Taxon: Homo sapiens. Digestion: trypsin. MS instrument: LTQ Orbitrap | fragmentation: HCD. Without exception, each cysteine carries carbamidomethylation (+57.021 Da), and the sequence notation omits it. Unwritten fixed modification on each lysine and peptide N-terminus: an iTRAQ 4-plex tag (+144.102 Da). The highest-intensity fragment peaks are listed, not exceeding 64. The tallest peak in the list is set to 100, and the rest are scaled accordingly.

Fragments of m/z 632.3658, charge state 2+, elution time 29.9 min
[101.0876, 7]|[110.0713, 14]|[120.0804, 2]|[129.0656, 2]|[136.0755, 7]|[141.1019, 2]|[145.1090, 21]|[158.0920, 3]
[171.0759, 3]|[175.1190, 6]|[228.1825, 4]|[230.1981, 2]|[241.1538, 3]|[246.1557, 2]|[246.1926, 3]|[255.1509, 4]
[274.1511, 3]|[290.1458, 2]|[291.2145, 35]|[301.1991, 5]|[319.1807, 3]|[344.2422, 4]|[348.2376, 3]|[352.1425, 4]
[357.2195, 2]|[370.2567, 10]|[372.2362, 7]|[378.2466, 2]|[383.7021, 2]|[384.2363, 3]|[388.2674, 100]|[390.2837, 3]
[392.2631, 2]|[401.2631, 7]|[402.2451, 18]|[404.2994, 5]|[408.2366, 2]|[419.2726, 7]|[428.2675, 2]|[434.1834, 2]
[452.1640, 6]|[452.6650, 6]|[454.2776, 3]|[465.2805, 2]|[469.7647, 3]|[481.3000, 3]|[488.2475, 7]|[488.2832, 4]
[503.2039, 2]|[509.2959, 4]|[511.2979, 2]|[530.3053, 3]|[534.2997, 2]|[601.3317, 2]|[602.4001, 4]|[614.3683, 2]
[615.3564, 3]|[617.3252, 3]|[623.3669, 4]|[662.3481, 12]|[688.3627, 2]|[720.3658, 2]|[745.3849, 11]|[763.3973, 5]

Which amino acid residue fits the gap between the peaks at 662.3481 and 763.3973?
The residue matching the gap of 101.0492 is threonine (T), residue mass 101.0477.

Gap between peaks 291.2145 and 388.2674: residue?
Here the gap is 97.0529, a match for proline (P) with its residue mass of 97.0528.

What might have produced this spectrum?
LTSTDTIPK
Match probability: 0.90

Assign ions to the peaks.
{"y1": 291.2145, "y2": 388.2674, "y4": 602.4001, "b5": 662.3481, "b6": 763.3973, "y2-H2O": 370.2567, "b3-H2O": 428.2675, "b6-H2O": 745.3849, "a1": 230.1981, "prec-H2O^2": 623.3669, "whole tag": 145.1090}

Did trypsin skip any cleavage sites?
There are none.

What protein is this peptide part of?
Protein 4.1 (EPB41, P11171), residues 489 to 497.